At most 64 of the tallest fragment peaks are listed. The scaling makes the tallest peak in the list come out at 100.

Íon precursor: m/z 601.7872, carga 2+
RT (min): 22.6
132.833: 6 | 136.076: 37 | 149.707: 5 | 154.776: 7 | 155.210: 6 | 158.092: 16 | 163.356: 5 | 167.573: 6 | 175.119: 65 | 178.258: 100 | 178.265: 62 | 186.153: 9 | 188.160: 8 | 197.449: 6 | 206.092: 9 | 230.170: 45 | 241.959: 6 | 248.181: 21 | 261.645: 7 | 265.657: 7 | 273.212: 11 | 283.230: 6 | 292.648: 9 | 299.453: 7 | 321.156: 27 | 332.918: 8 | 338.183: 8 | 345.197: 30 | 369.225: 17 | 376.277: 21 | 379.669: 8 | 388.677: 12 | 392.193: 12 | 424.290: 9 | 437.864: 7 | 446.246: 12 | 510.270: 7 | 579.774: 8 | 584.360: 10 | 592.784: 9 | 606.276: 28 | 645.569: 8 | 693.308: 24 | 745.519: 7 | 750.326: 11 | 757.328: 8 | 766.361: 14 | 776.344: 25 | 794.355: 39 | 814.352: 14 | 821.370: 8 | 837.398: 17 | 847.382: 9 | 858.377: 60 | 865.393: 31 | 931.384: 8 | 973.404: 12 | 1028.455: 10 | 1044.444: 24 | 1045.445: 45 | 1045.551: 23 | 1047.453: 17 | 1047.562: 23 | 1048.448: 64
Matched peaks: {"175.12": "y1 +R", "338.18": "y2 +Y", "510.27": "y4 +TA", "757.33": "y6 +C[+57.0215]S", "858.38": "y7 +T", "345.20": "b1 +[+229.1629]-D", "446.25": "b2 +T", "606.28": "b3 +C[+57.0215]", "693.31": "b4 +S", "794.36": "b5 +T", "865.39": "b6 +A", "1028.46": "b7 +Y", "158.09": "y1-NH3", "321.16": "y2-NH3", "392.19": "y3-NH3", "776.34": "b5-H2O", "847.38": "b6-H2O", "766.36": "a5", "837.40": "a6", "592.78": "precursor-H2O++", "136.08": "immonium Y", "230.17": "tag ion"}
Hits:
1) [+229.1629]-DTC[+57.0215]STAYR (prob. 99%)
PTMs: a TMT 6/10/11-plex tag on the N-terminus and carbamidomethylation on C3 | Molecular formula: C46[13C]4H80N13[15N]O18S | Intensity explained: 45% | Bonds covered: 7 of 7 | Precursor neutral mass: 1201.560 Da | Order not shown by the fragments: none

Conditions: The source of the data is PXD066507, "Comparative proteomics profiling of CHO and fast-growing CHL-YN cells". Taxon: Cricetulus griseus. Experimental condition: tmt channels: CHO-K1-IgG cells, CHL-YN-IgG cells, lung tissue (triplicates); fraction: 23. Digestion was done with trypsin. Acquisition: HCD on Orbitrap Fusion Lumos.